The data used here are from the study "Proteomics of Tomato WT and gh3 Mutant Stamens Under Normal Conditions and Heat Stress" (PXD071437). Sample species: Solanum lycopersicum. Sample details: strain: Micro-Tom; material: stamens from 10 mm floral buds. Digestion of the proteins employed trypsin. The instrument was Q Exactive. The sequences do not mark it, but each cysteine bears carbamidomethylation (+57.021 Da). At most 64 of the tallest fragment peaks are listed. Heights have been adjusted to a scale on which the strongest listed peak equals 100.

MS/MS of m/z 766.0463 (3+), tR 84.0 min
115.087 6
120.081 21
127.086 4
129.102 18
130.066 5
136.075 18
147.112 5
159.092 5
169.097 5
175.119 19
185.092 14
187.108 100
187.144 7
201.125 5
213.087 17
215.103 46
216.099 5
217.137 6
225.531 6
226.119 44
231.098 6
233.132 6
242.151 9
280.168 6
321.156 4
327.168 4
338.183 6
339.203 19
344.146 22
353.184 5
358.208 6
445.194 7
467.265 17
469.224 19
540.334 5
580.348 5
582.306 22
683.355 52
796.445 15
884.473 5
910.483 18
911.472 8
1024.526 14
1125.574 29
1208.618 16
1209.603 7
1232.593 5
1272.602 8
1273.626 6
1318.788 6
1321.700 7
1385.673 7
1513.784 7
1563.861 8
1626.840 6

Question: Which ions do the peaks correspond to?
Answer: 175.119 y1, 338.183 y2, 469.224 y3, 582.306 y4, 683.355 y5, 796.445 y6, 910.483 y7, 1125.574 y9, 1626.840 y13, 215.103 b2, 344.146 b3, 445.194 b4, 1024.526 b9, 1272.602 b11, 321.156 y2-NH3, 1208.618 y10-CH4SO, 1321.700 y11-CH4SO, 187.108 a2, 213.087 internal ET-H2O, 216.099 internal TN, 226.119 internal PQ, 231.098 internal ET, 242.151 internal QL, 327.168 internal TPQ, 339.203 internal PQL, 467.265 internal PQLQ, 580.348 internal PQLQI, 136.075 Imm-Y

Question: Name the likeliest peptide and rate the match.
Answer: DVETPQLQIM(ox)TNNLTLMYR (95%)